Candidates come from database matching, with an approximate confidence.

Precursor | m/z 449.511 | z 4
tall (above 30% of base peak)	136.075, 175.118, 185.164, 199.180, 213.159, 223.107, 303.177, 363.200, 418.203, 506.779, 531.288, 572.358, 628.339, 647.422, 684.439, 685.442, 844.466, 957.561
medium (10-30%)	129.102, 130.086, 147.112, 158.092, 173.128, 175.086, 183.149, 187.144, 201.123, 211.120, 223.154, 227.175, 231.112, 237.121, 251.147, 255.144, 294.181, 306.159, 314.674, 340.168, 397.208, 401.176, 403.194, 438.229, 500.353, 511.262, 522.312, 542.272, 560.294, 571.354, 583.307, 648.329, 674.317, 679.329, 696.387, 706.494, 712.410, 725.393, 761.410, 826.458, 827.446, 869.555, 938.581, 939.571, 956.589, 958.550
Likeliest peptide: ILIRPLYSNPPLN[Deamidated]GAR [near certain]
Mods: deamidation on N13
Chemical formula: C82H135N23O22
Calculated monoisotopic mass: 1794.0152 Da
Share of listed intensity explained: 41%
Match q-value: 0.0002
From protein: Aspartate aminotransferase, mitochondrial (Got2, P05202)
Residues: 310-325
Protein's organism: Mus musculus
Labelled peaks:
y4 418.203
immonium Y 136.075
y3 303.177
y6 628.339
y1 175.118
a2 199.180
y5 531.288
y7++ 363.200
b8-H2O 938.581
b2 227.175
b8 956.589
b6 706.494
y4-NH3 401.176
b8-NH3 939.571
y7 725.393
y1-NH3 158.092
y6++ 314.674
b7 869.555
y6-NH3++ 306.159

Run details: Organism of origin: Mus musculus. Sample conditions: genotype: wild type. Proteolysis: trypsin. Instrument: Q Exactive Plus; fragmentation: HCD.